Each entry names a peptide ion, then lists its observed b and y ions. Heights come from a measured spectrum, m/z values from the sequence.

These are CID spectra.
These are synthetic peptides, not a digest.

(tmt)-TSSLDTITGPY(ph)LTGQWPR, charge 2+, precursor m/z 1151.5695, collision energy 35
[418.250:60] "b2"
[458.251:80] "y3"
[505.282:130] "b3"
[586.310:40] "y4"
[599.276:10] "y9^2+"
[618.366:130] "b4"
[643.331:130] "y5"
[733.393:999] "b5"
[734.853:200] "y12^2+"
[744.379:130] "y6"
[834.441:290] "b6"
[857.463:100] "y7"
[899.432:20] "y15^2+"
[942.948:20] "y16^2+"
[947.525:500] "b7"
[986.464:60] "y17^2+"
[1048.572:509] "b8"
[1100.492:120] "y8"
[1105.594:280] "b9"
[1197.545:270] "y9"
[1202.647:60] "b10"
[1254.567:839] "y10"
[1355.614:669] "y11"
[1445.676:40] "b11"
[1468.698:130] "y12"
[1558.760:50] "b12"
[1569.746:629] "y13"
[1659.808:10] "b13"
[1684.773:110] "y14"
[1716.829:60] "b14"
[1797.857:40] "y15"
[1844.888:70] "b15"
[1884.889:30] "y16"
[1971.921:50] "y17"

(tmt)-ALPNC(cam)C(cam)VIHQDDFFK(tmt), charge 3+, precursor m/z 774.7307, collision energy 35
[301.207:150] "b1"
[376.276:230] "y1"
[414.291:410] "b2"
[511.344:10] "b3"
[514.766:20] "y6^2+"
[523.344:320] "y2"
[583.296:659] "y7^2+"
[625.387:150] "b4"
[639.838:140] "y8^2+"
[647.833:519] "b9^2+"
[670.413:689] "y3"
[689.372:50] "y9^2+"
[711.863:509] "b10^2+"
[785.440:400] "y4"
[826.890:729] "b12^2+"
[849.402:30] "y11^2+"
[900.466:999] "y5"
[906.424:20] "y12^2+"
[945.448:170] "b6"
[954.950:430] "y13^2+"
[973.958:160] "b14^2+"
[1011.492:450] "y14^2+"
[1028.525:609] "y6"
[1044.517:609] "b7"
[1157.601:919] "b8"
[1165.584:509] "y7"
[1278.668:110] "y8"
[1294.660:40] "b9"
[1377.736:10] "y9"

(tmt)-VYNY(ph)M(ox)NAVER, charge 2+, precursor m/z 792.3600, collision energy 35
[304.162:220] "y2"
[329.239:739] "b1"
[368.176:20] "y6^2+"
[403.230:170] "y3"
[474.267:170] "y4"
[489.691:10] "y7^2+"
[492.302:330] "b2"
[588.310:100] "y5"
[606.345:210] "b3"
[628.244:70] "y9^2+"
[735.345:140] "y6"
[849.375:200] "b4"
[978.375:130] "y7"
[996.410:90] "b5"
[1092.418:330] "y8"
[1110.453:160] "b6"
[1181.490:270] "b7"
[1255.481:999] "y9"
[1280.558:390] "b8"
[1409.601:529] "b9"

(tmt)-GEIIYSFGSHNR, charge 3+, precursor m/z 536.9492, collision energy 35
[289.162:83] "y2"
[359.175:166] "y6^2+"
[426.221:166] "y3"
[484.223:416] "y8^2+"
[513.253:166] "y4"
[529.318:333] "b3"
[570.274:666] "y5"
[642.402:999] "b4"
[660.843:83] "b10^2+"
[717.343:583] "y6"
[804.375:416] "y7"
[805.466:416] "b5"
[892.498:166] "b6"
[967.438:83] "y8"